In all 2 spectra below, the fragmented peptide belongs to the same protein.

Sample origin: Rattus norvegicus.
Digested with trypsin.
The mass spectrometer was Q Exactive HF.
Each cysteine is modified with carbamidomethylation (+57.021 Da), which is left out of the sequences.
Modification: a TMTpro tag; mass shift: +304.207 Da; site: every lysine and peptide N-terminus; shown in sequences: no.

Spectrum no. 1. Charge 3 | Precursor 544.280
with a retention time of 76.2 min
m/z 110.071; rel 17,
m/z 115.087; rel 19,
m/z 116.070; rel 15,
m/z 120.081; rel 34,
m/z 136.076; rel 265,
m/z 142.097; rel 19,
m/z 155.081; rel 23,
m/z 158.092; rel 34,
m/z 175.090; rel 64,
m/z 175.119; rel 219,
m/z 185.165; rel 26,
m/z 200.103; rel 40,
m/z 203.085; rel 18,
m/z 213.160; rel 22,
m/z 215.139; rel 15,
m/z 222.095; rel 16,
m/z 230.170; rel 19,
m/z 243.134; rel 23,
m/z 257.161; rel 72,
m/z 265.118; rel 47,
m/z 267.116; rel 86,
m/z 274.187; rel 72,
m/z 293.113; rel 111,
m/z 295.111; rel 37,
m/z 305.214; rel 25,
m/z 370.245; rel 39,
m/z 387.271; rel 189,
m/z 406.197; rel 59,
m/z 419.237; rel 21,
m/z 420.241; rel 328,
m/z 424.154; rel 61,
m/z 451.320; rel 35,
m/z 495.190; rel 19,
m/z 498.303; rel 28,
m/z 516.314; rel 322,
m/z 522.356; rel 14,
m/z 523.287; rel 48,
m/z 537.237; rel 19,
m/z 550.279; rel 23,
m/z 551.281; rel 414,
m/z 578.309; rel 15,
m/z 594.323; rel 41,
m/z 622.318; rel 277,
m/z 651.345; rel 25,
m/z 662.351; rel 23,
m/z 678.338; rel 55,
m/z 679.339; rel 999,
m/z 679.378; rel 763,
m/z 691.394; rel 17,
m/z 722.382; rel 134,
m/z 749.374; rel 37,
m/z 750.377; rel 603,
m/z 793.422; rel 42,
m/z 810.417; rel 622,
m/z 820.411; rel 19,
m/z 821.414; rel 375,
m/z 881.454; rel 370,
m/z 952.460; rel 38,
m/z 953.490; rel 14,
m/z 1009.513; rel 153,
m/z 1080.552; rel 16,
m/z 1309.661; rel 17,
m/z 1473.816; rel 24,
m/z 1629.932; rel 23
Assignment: DMAGAAMYELVR
Confidence in the match: secure, 99%
Labelled peaks:
m/z 110.071; rel 17; assignment n/a,
m/z 115.087; rel 19; assignment n/a,
m/z 116.070; rel 15; assignment n/a,
m/z 120.081; rel 34; assignment n/a,
m/z 136.076; rel 265; assignment immonium Y,
m/z 142.097; rel 19; assignment n/a,
m/z 155.081; rel 23; assignment n/a,
m/z 158.092; rel 34; assignment y1-NH3,
m/z 175.090; rel 64; assignment int(MA-CO),
m/z 175.119; rel 219; assignment y1,
m/z 185.165; rel 26; assignment int(LV-CO),
m/z 200.103; rel 40; assignment int(AGA),
m/z 203.085; rel 18; assignment int(MA),
m/z 213.160; rel 22; assignment int(LV),
m/z 215.139; rel 15; assignment int(EL-CO),
m/z 222.095; rel 16; assignment n/a,
m/z 230.170; rel 19; assignment n/a,
m/z 243.134; rel 23; assignment int(EL),
m/z 257.161; rel 72; assignment y2-NH3,
m/z 265.118; rel 47; assignment int(YE-CO),
m/z 267.116; rel 86; assignment int(MY-CO),
m/z 274.187; rel 72; assignment y2,
m/z 293.113; rel 111; assignment int(YE),
m/z 295.111; rel 37; assignment int(MY),
m/z 305.214; rel 25; assignment tag ion,
m/z 370.245; rel 39; assignment y3-NH3,
m/z 387.271; rel 189; assignment y3,
m/z 406.197; rel 59; assignment int(YEL),
m/z 419.237; rel 21; assignment n/a,
m/z 420.241; rel 328; assignment b1,
m/z 424.154; rel 61; assignment int(MYE),
m/z 451.320; rel 35; assignment n/a,
m/z 495.190; rel 19; assignment int(AMYE),
m/z 498.303; rel 28; assignment y4-H2O,
m/z 516.314; rel 322; assignment y4,
m/z 522.356; rel 14; assignment n/a,
m/z 523.287; rel 48; assignment a2,
m/z 537.237; rel 19; assignment int(MYEL),
m/z 550.279; rel 23; assignment n/a,
m/z 551.281; rel 414; assignment b2,
m/z 578.309; rel 15; assignment n/a,
m/z 594.323; rel 41; assignment a3,
m/z 622.318; rel 277; assignment b3,
m/z 651.345; rel 25; assignment a4,
m/z 662.351; rel 23; assignment y5-NH3,
m/z 678.338; rel 55; assignment n/a,
m/z 679.339; rel 999; assignment b4,
m/z 679.378; rel 763; assignment y5,
m/z 691.394; rel 17; assignment n/a,
m/z 722.382; rel 134; assignment a5,
m/z 749.374; rel 37; assignment n/a,
m/z 750.377; rel 603; assignment b5,
m/z 793.422; rel 42; assignment a6,
m/z 810.417; rel 622; assignment y6,
m/z 820.411; rel 19; assignment n/a,
m/z 821.414; rel 375; assignment b6,
m/z 881.454; rel 370; assignment y7,
m/z 952.460; rel 38; assignment b7,
m/z 953.490; rel 14; assignment n/a,
m/z 1009.513; rel 153; assignment y9,
m/z 1080.552; rel 16; assignment y10,
m/z 1309.661; rel 17; assignment n/a,
m/z 1473.816; rel 24; assignment n/a,
m/z 1629.932; rel 23; assignment n/a

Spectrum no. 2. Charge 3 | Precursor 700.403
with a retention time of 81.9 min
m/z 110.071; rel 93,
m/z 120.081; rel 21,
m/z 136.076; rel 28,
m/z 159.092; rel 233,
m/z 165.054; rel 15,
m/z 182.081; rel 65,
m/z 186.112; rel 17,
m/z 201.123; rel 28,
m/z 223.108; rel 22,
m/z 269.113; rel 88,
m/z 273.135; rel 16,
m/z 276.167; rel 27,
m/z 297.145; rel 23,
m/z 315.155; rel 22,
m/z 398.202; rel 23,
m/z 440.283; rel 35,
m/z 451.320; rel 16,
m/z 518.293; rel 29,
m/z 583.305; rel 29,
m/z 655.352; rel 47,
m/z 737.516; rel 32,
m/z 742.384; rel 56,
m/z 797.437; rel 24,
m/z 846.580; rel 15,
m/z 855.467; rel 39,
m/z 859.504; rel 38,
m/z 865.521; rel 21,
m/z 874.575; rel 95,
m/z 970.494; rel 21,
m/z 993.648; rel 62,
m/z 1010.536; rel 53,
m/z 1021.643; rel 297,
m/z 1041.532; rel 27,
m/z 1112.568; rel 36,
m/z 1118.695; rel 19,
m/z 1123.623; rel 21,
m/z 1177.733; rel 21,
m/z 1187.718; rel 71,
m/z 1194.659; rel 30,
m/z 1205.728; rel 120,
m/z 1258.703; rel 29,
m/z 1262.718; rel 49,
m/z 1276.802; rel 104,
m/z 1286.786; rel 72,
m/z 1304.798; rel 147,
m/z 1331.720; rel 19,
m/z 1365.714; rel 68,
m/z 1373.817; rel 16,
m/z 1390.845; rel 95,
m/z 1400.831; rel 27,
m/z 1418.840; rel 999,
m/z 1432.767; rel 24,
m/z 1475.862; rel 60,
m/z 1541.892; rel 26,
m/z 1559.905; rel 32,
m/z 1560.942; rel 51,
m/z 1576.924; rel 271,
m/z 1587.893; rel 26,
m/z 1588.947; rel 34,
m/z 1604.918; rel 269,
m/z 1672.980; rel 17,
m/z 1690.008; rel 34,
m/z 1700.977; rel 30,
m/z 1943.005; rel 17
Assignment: KHFPSVNWLISY
Confidence in the match: secure, 99%
Labelled peaks:
m/z 110.071; rel 93; assignment immonium H,
m/z 120.081; rel 21; assignment immonium F,
m/z 136.076; rel 28; assignment immonium Y,
m/z 159.092; rel 233; assignment immonium W,
m/z 165.054; rel 15; assignment n/a,
m/z 182.081; rel 65; assignment y1,
m/z 186.112; rel 17; assignment n/a,
m/z 201.123; rel 28; assignment int(IS),
m/z 223.108; rel 22; assignment n/a,
m/z 269.113; rel 88; assignment y2,
m/z 273.135; rel 16; assignment n/a,
m/z 276.167; rel 27; assignment n/a,
m/z 297.145; rel 23; assignment n/a,
m/z 315.155; rel 22; assignment n/a,
m/z 398.202; rel 23; assignment int(PSVN),
m/z 440.283; rel 35; assignment n/a,
m/z 451.320; rel 16; assignment n/a,
m/z 518.293; rel 29; assignment n/a,
m/z 583.305; rel 29; assignment n/a,
m/z 655.352; rel 47; assignment n/a,
m/z 737.516; rel 32; assignment b1,
m/z 742.384; rel 56; assignment n/a,
m/z 797.437; rel 24; assignment n/a,
m/z 846.580; rel 15; assignment a2,
m/z 855.467; rel 39; assignment n/a,
m/z 859.504; rel 38; assignment b9++,
m/z 865.521; rel 21; assignment n/a,
m/z 874.575; rel 95; assignment b2,
m/z 970.494; rel 21; assignment n/a,
m/z 993.648; rel 62; assignment a3,
m/z 1010.536; rel 53; assignment n/a,
m/z 1021.643; rel 297; assignment b3,
m/z 1041.532; rel 27; assignment n/a,
m/z 1112.568; rel 36; assignment n/a,
m/z 1118.695; rel 19; assignment b4,
m/z 1123.623; rel 21; assignment n/a,
m/z 1177.733; rel 21; assignment a5,
m/z 1187.718; rel 71; assignment b5-H2O,
m/z 1194.659; rel 30; assignment n/a,
m/z 1205.728; rel 120; assignment b5,
m/z 1258.703; rel 29; assignment n/a,
m/z 1262.718; rel 49; assignment n/a,
m/z 1276.802; rel 104; assignment a6,
m/z 1286.786; rel 72; assignment b6-H2O,
m/z 1304.798; rel 147; assignment b6,
m/z 1331.720; rel 19; assignment n/a,
m/z 1365.714; rel 68; assignment n/a,
m/z 1373.817; rel 16; assignment n/a,
m/z 1390.845; rel 95; assignment a7,
m/z 1400.831; rel 27; assignment b7-H2O,
m/z 1418.840; rel 999; assignment b7,
m/z 1432.767; rel 24; assignment n/a,
m/z 1475.862; rel 60; assignment n/a,
m/z 1541.892; rel 26; assignment n/a,
m/z 1559.905; rel 32; assignment n/a,
m/z 1560.942; rel 51; assignment n/a,
m/z 1576.924; rel 271; assignment a8,
m/z 1587.893; rel 26; assignment b8-NH3,
m/z 1588.947; rel 34; assignment n/a,
m/z 1604.918; rel 269; assignment b8,
m/z 1672.980; rel 17; assignment n/a,
m/z 1690.008; rel 34; assignment n/a,
m/z 1700.977; rel 30; assignment b9-NH3,
m/z 1943.005; rel 17; assignment n/a

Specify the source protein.
V-type proton ATPase catalytic subunit A (Atp6v1a, A0A1W2Q641).

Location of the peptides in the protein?
DMAGAAMYELVR (79-90), KHFPSVNWLISY (489-500).

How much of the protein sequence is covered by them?
The coverage comes to 24 of 663 residues, or 4%.